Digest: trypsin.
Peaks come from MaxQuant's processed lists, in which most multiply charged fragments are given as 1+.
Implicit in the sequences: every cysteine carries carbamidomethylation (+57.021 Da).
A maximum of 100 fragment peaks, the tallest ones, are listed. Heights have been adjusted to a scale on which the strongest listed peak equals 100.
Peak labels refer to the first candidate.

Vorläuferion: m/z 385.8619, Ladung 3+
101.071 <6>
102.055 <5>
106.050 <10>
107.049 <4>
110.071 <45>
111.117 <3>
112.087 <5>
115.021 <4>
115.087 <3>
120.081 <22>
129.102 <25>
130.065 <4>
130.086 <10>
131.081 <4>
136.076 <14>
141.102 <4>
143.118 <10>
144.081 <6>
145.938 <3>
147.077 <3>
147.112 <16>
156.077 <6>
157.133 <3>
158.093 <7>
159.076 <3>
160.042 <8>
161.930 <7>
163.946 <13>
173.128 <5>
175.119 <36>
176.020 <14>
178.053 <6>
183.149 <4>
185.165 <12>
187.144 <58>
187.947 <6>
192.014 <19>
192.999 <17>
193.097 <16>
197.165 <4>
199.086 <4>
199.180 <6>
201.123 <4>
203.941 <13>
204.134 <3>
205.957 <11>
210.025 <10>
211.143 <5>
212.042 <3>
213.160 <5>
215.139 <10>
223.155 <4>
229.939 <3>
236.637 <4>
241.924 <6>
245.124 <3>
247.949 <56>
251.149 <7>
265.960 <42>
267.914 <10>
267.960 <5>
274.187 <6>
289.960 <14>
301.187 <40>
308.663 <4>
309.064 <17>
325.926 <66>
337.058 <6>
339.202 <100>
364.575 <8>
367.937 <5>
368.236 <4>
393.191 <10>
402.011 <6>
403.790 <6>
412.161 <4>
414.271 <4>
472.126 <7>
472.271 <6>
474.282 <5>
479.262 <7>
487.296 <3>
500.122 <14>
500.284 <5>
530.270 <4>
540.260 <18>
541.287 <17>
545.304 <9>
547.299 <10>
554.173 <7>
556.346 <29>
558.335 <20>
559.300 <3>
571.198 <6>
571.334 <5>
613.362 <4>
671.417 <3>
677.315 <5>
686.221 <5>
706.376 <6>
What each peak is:
175.12 → y1
393.19 → y3
540.26 → y4
677.32 → y5
251.15 → b2
479.26 → b4
308.66 → b5^2
158.09 → y1-NH3
245.12 → y2-NH3
223.16 → a2
102.06 → imm E
110.07 → imm H
112.09 → imm R-NH3
120.08 → imm F
Proposed sequence: HLVEHFMSR
Posterior probability: 90%
Competing matches: nothing close
Chemical formula: C51H78N16O13S
Calculated monoisotopic mass: 1154.5655 Da
Bonds covered: 5 of 8
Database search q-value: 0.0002
Neutral mass: 1154.564 Da